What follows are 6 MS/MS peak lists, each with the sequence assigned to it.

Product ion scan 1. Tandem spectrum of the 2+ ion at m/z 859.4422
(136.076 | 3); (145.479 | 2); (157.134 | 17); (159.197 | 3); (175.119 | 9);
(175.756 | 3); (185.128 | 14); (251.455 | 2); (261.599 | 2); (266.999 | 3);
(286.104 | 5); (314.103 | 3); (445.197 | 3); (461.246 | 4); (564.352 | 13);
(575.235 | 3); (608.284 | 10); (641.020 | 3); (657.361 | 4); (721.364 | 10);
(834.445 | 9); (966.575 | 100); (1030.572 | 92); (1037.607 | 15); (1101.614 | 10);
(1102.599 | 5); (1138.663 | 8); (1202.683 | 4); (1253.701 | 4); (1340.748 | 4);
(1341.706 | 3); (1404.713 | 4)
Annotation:
y1 175.119
y4 461.246
y5 608.284
y6 721.364
y7 834.445
y9 1030.572
y10 1101.614
y13 1404.713
b2 185.128
y9-CH4SO 966.575
y10-CH4SO 1037.607
y11-CH4SO 1138.663
a2 157.134
Best hit: ALESDTAPVLIM[Oxidation]ATNR
ID confidence: 99%
Intensity explained: 81%
Bonds covered: 9 of 15
Protein: RuvB-like helicase (LOC113508933, A0A7E5X5W2)
Stretches of unproven order: A1-L2, S4-T6, P8-V9, A13-N15

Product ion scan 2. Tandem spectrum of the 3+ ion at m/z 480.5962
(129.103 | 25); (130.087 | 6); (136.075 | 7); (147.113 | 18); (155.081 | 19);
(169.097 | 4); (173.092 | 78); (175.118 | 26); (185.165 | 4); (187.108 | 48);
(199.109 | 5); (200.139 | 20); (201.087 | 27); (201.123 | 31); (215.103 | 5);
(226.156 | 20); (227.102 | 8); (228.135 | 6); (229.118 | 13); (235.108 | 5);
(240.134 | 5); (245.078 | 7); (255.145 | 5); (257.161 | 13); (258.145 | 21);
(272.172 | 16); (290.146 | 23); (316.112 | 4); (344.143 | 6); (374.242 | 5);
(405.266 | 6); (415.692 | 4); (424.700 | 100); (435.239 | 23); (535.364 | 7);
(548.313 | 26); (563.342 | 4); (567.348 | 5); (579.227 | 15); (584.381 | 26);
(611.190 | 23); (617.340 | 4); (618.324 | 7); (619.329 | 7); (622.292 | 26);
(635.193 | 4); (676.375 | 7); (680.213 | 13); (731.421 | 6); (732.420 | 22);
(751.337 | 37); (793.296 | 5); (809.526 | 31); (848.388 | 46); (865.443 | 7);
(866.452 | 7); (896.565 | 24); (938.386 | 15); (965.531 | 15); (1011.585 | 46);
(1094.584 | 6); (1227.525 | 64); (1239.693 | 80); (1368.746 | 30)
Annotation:
y1 147.113
y3 374.242
y5 584.381
y7 809.526
y7 2+ 405.266
y8 896.565
y9 1011.585
y11 1239.693
y12 1368.746
b2 201.087
b3 316.112
y1-H2O 129.103
y1-NH3 130.087
y2-H2O 257.161
y2-NH3 258.145
y5-NH3 567.348
a2 173.092
internal-DID 344.143
internal-PKPIV 535.364
Best hit: AEDIDSPKPIVQK
ID confidence: 99%
Intensity explained: 37%
Bonds covered: 9 of 12
Protein: Death-inducer obliterator 1 (LOC113501928, A0A7E5WEA6)
Stretches of unproven order: P7-K8, P9-I10, V11-Q12

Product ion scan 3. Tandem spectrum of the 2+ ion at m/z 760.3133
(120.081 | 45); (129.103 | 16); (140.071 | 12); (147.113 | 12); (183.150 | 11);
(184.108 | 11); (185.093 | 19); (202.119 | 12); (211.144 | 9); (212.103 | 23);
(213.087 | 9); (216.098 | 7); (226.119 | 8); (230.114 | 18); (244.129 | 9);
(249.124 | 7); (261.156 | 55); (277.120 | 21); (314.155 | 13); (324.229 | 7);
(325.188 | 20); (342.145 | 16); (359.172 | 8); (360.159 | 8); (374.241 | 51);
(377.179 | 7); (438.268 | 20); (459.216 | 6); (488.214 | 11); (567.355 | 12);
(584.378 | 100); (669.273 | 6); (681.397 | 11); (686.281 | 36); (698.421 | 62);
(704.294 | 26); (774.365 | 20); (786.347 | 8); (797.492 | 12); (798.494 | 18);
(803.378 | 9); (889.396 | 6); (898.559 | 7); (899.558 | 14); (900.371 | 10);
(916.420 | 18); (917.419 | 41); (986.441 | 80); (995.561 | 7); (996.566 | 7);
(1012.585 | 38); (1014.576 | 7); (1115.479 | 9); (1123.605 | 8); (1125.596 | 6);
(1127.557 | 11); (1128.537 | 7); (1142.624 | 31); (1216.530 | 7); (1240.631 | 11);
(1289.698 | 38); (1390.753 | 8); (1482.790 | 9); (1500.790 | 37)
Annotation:
y6 774.365
y7 889.396
y8 986.441
y9 1115.479
y10 1216.530
imm. F 120.081
Best hit: GMDTEPDMFYGTR
ID confidence: 90%
Intensity explained: 14%
Bonds covered: 5 of 12
Protein: General transcription and DNA repair factor IIH helicase/translocase subunit XPB (LOC113501347, A0A7E5WC41)
Stretches of unproven order: G1-D3, M8-R13

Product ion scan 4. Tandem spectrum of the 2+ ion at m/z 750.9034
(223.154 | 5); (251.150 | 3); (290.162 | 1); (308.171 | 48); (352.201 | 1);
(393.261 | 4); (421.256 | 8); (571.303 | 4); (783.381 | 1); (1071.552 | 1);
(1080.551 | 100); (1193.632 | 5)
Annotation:
y5 571.303
y7 783.381
y10 1080.551
y11 1193.632
b3 308.171
b4 421.256
y3-NH3 352.201
b3-H2O 290.162
a4 393.261
internal-HI-CO 223.154
internal-HI 251.150
Best hit: VAHIPVTPDMAPPR
ID confidence: 90%
Intensity explained: 99%
Bonds covered: 4 of 13
Protein: CTP synthase (LOC113507725, A0A7E5X1B5)
Stretches of unproven order: V1-H3, P5-T7, P8-D9, M10-R14

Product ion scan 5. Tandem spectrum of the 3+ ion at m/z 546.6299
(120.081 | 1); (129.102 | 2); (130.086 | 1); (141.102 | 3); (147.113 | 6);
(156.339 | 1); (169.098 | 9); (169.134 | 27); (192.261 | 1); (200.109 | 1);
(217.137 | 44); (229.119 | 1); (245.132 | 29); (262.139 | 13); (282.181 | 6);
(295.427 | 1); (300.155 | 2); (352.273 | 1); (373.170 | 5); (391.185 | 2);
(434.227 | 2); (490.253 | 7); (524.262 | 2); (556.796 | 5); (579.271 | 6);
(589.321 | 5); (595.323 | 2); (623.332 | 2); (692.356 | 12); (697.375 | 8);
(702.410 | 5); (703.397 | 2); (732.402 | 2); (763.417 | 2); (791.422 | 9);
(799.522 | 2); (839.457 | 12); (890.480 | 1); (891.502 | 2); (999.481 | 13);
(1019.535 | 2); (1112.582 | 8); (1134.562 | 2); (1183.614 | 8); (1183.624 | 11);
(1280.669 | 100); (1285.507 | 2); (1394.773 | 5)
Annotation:
y1 147.113
y2 262.139
y3 391.185
y4 490.253
y5 589.321
y6 702.410
y7 839.457
y8 999.481
y9 1112.582
y9 2+ 556.796
y10 1183.614
y11 1280.669
y12 2+ 697.375
b2 245.132
y1-H2O 129.102
y1-NH3 130.086
y3-H2O 373.170
a2 217.137
internal-PA-CO 141.102
internal-PA 169.098
internal-VE 229.119
internal-LPA 282.181
internal-LC[Carbamidomethyl]HL 524.262
internal-PALC[Carbamidomethyl]H 579.271
internal-PALC[Carbamidomethyl]HL 692.356
Best hit: LMLPALC[Carbamidomethyl]HLVVEDK
ID confidence: 99%
Intensity explained: 79%
Bonds covered: 12 of 13
Stretches of unproven order: L1-M2

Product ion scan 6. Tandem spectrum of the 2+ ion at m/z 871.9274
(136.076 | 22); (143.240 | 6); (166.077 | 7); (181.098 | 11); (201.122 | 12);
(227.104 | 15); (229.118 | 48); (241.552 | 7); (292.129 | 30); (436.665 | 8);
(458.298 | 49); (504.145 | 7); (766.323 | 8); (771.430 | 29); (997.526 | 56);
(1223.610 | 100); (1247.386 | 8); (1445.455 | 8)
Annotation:
y4 458.298
y7 771.430
y9 997.526
y11 1223.610
b2 229.118
a2 201.122
internal-PE 227.104
internal-YQ 292.129
imm. Y 136.076
Best hit: VEYQPEPEPTDPTLK
ID confidence: 90%
Intensity explained: 84%
Bonds covered: 5 of 14
Protein: DnaJ homolog subfamily C member 30-like (LOC113502813, A0A7E5WI02)
Stretches of unproven order: V1-E2, Y3-Q4, P5-E6, P7-E8, P9-D11, P12-K15

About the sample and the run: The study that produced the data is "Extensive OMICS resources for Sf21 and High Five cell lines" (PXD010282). The study's record names Spodoptera frugiperda and Trichoplusia ni. Cleaved with trypsin. Where isotope peaks gave a fragment's charge, it was converted to its singly charged m/z.